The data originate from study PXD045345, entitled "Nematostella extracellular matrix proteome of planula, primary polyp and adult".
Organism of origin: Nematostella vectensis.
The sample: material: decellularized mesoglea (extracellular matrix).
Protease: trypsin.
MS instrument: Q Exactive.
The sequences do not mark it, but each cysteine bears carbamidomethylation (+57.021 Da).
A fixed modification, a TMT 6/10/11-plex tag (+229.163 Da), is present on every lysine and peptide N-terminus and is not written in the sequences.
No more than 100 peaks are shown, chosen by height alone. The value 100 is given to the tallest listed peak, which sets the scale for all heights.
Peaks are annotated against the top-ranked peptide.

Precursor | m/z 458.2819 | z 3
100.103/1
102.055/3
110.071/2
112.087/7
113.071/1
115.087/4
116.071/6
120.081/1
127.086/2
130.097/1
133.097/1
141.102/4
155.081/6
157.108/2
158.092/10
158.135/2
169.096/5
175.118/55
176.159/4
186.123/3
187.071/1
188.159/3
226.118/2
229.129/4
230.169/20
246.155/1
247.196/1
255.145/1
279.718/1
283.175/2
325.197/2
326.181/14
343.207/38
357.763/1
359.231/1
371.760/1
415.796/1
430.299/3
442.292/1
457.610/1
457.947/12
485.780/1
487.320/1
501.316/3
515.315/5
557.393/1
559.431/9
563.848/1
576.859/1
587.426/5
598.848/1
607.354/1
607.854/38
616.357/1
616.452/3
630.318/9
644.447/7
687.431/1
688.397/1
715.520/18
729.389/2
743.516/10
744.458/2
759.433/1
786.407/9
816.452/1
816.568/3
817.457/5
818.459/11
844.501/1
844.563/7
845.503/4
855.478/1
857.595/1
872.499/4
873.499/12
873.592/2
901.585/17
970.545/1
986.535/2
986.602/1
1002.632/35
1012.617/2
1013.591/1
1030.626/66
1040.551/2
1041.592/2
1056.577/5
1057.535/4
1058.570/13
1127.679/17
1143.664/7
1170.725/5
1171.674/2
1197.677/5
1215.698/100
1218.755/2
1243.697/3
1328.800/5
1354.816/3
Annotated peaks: y1 (175.118), y2 (246.155), y3 (343.207), y6 (630.318), y7 (729.389), y8 (786.407), b1 (587.426), b2 (644.447), b3 (743.516), b4 (844.563), b5 (901.585), b6 (1030.626), b7 (1127.679), y1-H2O (157.108), y1-NH3 (158.092), y2-NH3 (229.129), y3-H2O (325.197), y3-NH3 (326.181), b5-H2O²⁺ (442.292), b6-H2O (1012.617), b6-NH3 (1013.591), a1 (559.431), a2 (616.452), a3 (715.520), a4 (816.568), a5 (873.592), a6 (1002.632), int(PA-CO) (141.102), int(PA) (169.096), int(GE) (187.071), imm. E (102.055), imm. R-NH3 (112.087), cleaved tag (230.169)
Interpretation: KGVTGEPAR (confident)
Modified residues: only the fixed ones
Elemental formula: C54[13C]8H107N15[15N]2O17
Calculated mass: 1371.8240 Da
Precursor error: -0.1 ppm
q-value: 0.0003
Precursor neutral mass: 1371.824 Da
Order taken from the database: none